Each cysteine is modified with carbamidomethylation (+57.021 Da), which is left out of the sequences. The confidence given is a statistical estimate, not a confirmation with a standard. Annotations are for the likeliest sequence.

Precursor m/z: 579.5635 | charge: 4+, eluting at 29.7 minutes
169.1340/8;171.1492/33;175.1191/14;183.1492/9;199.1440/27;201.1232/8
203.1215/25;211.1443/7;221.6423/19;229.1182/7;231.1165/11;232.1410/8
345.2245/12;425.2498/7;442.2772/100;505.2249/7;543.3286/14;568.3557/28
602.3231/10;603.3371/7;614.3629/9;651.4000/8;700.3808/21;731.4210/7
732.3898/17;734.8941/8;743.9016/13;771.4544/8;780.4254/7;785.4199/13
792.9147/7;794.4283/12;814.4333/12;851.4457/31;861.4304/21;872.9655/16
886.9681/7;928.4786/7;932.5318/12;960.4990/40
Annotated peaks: 175.12 y1, 232.14 y2, 345.22 y3, 442.28 y4, 221.64 y4²⁺, 543.33 y5, 614.36 y6, 792.91 y15²⁺, 568.36 b6, 731.42 b7, 602.32 b11²⁺, 700.38 b13²⁺, 743.90 b14²⁺, 794.43 b15²⁺, 851.45 b16²⁺, 886.97 b17²⁺, 425.25 y4-NH3, 734.89 b14-H2O²⁺, 785.42 b15-H2O²⁺, 928.48 b18-H2O²⁺, 183.15 internal-PL-CO, 211.14 internal-PL
Proposed peptides:
#1 RLVAAGYGQMRPVSTNATPLGR (confident, 99%)
Precursor error: -3.4 ppm; Share of listed intensity explained: 57%; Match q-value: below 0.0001; Measured neutral mass: 2314.225 Da

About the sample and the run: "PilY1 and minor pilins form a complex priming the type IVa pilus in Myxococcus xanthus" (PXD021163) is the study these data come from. Sample from Myxococcus xanthus DK 1622. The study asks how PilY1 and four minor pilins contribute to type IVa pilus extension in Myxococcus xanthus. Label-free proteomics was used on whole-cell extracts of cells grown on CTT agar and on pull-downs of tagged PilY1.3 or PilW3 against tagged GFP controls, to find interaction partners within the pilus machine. Recorded for this sample: strain: DK1622 derivative. Proteins were proteolysed with trypsin. Spectra from Q Exactive.